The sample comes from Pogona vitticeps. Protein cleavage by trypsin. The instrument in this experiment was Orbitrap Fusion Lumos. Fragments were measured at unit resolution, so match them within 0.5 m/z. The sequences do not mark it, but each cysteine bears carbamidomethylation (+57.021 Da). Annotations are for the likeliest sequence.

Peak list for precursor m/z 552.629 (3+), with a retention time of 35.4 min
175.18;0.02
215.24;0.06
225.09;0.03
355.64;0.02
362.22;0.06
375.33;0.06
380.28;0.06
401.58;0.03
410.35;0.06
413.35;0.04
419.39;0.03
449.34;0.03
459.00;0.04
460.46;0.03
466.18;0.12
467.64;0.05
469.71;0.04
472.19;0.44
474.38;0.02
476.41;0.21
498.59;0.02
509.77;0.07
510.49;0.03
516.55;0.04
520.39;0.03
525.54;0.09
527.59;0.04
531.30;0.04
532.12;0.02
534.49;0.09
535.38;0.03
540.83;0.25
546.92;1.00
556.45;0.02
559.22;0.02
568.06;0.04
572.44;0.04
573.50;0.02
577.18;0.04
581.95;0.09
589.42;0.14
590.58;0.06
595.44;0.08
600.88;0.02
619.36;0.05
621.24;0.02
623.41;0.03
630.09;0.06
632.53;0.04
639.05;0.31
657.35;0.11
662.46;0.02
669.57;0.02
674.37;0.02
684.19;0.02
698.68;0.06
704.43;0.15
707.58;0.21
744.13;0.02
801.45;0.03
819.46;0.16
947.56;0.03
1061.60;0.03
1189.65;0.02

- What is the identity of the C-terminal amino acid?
  The residue is arginine (R).

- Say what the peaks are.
  175.18 [y1 +R], 375.33 [y3 +LS], 476.41 [y4 +T], 589.42 [y5 +L], 704.43 [y6 +D], 819.46 [y7 +D], 947.56 [y8 +K], 474.38 [y8++], 1061.60 [y9 +N], 531.30 [y9++], 1189.65 [y10 +K], 639.05 [y11++ +S], 707.58 [y12++ +H], 472.19 [y12+++], 380.28 [b3 +ELH], 419.39 [b7++], 534.49 [b9++ +DD], 572.44 [y5-NH3], 801.45 [y7-H2O], 362.22 [b3-H2O], 449.34 [b4-H2O], 525.54 [b9-H2O++], 581.95 [b10-H2O++], 215.24 [a2], 546.92 [prec-H2O+++], 590.58 [y5 iso1]

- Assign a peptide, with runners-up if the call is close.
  {"ELHSKNKDDLTLSR": "99%"}